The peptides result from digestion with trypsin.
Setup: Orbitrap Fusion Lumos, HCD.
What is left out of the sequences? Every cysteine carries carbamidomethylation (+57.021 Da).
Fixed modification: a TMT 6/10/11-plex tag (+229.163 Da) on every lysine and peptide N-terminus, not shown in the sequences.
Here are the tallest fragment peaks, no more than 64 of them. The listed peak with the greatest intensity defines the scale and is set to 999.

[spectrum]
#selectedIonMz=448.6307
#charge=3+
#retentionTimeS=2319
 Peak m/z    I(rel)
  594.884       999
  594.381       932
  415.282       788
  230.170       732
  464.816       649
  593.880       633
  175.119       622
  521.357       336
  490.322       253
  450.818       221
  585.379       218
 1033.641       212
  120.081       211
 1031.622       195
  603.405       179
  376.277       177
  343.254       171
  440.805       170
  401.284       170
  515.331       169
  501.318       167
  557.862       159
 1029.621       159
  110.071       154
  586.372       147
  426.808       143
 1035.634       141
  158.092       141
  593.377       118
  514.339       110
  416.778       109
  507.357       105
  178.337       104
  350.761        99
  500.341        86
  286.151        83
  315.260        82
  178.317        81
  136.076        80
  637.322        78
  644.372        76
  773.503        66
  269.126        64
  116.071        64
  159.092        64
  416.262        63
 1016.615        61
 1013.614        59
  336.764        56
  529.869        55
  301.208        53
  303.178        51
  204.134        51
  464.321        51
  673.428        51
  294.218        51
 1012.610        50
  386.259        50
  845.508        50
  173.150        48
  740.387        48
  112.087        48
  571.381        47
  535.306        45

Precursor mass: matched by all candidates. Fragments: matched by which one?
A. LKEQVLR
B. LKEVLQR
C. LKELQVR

LKEVLQR (B). Matching the b and y ions to the spectrum gives 8 for A, 11 for B and 8 for C.

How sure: 0.99
Fragment annotation: 175.12 is y1, 303.18 is y2, 416.26 is y3, 515.33 is y4, 644.37 is y5, 501.32 is y6++, 343.25 is b1, 350.76 is b2++, 415.28 is b3++, 464.82 is b4++, 521.36 is b5++, 158.09 is y1-NH3, 286.15 is y2-NH3, 315.26 is a1, 112.09 is immonium R-NH3, 230.17 is intact tag